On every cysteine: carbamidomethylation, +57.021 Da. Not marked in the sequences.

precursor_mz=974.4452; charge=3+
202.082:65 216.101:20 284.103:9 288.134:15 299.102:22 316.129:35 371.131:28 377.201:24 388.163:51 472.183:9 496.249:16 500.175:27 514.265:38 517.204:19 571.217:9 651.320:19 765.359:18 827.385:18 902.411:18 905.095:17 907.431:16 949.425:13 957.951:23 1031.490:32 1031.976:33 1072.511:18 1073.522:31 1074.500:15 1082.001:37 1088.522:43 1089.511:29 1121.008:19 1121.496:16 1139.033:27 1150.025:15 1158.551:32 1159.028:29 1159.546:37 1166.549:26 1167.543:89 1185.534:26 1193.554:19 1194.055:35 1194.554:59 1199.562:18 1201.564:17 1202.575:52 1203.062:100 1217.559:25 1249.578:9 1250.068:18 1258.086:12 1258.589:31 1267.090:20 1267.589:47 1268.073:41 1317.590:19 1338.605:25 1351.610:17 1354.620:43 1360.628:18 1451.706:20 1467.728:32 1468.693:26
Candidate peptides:
- SNWEAGNTFTCSVLHEGLH[Oxidation]NHHTEK (prob. 0.40)
- SNWEAGNTFTCSVLH[Oxidation]EGLHNHHTEK (prob. 0.05)
Too few site-determining ions to place the modification firmly.
Assignments for the first candidate: 377.20 (y3), 514.27 (y4), 651.32 (y5), 765.36 (y6), 1031.49 (y8), 1088.52 (y9), 1217.56 (y10), 1354.62 (y11), 1467.73 (y12), 907.43 (y15(2+)), 957.95 (y16(2+)), 1082.00 (y18(2+)), 1139.03 (y19(2+)), 1167.54 (y20(2+)), 1203.06 (y21(2+)), 1267.59 (y22(2+)), 1360.63 (y23(2+)), 202.08 (b2), 388.16 (b3), 517.20 (b4), 496.25 (y4-H2O), 1199.56 (y10-H2O), 949.43 (y16-NH3(2+)), 1158.55 (y20-H2O(2+)), 1159.03 (y20-NH3(2+)), 1194.06 (y21-H2O(2+)), 1194.55 (y21-NH3(2+)), 1258.59 (y22-H2O(2+)), 1351.61 (y23-H2O(2+)), 371.13 (b3-NH3), 500.18 (b4-NH3), 571.22 (b5-NH3), 288.13 (int(WE-CO)), 316.13 (int(WE))

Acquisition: Sample from Homo sapiens. Paclitaxel-arrested 293T cells lysed, anti-FLAG immunoprecipitation, SDS-PAGE, in-gel tryptic digestion; nano-LC C18 120 min gradient, Q Exactive HF-X DDA, ion trap CID MS/MS; Sequest HT/Proteome Discoverer and SAINT scoring. Experimental condition: strain: HEK293T; material: cells; treatment: paclitaxel (mitotic arrest); time: mitosis; medium: DMEM with 10% fetal bovine serum; extract: anti-FLAG immunoprecipitation, in-gel digest. Proteins were cut into peptides with trypsin. Precursor fragmentation: HCD.